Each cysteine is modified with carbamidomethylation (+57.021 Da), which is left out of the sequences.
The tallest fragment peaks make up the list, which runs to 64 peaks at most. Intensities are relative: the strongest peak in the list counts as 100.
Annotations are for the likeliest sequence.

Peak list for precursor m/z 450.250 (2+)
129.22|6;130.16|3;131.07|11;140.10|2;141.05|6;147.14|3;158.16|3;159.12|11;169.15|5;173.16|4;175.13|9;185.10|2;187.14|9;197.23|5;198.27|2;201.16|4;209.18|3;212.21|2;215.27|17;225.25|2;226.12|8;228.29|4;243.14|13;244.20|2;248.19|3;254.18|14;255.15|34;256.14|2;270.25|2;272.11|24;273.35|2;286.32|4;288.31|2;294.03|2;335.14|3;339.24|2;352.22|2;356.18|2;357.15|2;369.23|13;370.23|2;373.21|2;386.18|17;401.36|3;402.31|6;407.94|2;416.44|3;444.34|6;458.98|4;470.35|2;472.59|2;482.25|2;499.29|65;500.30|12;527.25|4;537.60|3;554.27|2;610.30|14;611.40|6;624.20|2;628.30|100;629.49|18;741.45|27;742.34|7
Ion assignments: {"y1 +R": 175.13, "y3 +NP": 386.18, "y4 +I": 499.29, "y5 +E": 628.30, "y6 +I": 741.45, "b2 +GT": 159.12, "y1-NH3": 158.16, "y2-NH3": 255.15, "y3-NH3": 369.23, "b2-H2O": 141.05, "a2": 131.07, "y2-H2O or b3-H2O": 254.18, "y2 or b3": 272.11, "b6-H2O or y5-H2O": 610.30, "y3-NH3+i": 370.23, "y4+i": 500.30, "y5+i": 629.49, "y6+i": 742.34}
Hits: {"GTIEINPR": "85%"}
Modifications: none
Monoisotopic mass: 898.4872 Da
Neutral mass: 898.485 Da

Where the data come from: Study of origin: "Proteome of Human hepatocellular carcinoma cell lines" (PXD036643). The origin of the sample is Homo sapiens. The digestion used trypsin. Mass spectrometer Q Exactive HF, fragmentation HCD. Fragments were measured at unit resolution, so match them within 0.5 m/z.